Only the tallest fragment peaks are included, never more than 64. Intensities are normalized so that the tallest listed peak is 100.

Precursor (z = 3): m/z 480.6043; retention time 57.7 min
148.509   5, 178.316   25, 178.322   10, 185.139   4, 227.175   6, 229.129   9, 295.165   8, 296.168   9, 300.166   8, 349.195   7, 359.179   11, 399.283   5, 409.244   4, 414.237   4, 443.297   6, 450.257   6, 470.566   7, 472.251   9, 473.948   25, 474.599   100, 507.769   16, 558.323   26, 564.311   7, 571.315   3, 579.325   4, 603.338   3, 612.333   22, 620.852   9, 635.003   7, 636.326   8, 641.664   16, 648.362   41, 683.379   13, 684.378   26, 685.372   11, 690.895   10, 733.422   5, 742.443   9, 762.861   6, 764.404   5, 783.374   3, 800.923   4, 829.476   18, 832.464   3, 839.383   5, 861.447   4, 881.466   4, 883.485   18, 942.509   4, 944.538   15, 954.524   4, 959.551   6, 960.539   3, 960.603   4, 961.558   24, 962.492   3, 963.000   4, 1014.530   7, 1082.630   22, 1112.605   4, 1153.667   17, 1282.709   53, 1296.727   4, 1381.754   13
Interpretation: QAILDAISRPAER, probability 99%
PTMs: none | Theoretical neutral mass: 1438.7892 Da | Precursor error: +1.3 ppm | Intensity explained: 55% | Backbone bonds with an ion: 12 of 12 | Precursor neutral mass: 1438.791 Da | Order not fixed by the main ion series: none
Labelled peaks:
227.175	IL internal
359.179	z3
409.244	b4-NH3
414.237	y11 3+
443.297	c4
450.257	y8 2+
472.251	y4
474.599	p-H2O 3+
507.769	y9 2+
558.323	c5
564.311	y10 2+
612.333	b6
620.852	y11 2+
648.362	z12 2+
742.443	c7
829.476	c8
883.485	z8
1014.530	y9
1082.630	c10
1112.605	z10+H
1153.667	c11
1282.709	c12
1296.727	z12+H

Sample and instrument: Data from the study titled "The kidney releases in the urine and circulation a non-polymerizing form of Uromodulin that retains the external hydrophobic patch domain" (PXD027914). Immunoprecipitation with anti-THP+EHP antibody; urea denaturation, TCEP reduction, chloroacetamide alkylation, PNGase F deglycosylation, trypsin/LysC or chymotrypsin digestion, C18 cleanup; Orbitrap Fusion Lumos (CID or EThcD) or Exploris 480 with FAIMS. Sample details: organism: Homo sapiens; method: Orbitrap Fusion Lumos, trypsin digest, EThcD. Digested with trypsin. Ions fragmented via EThcD.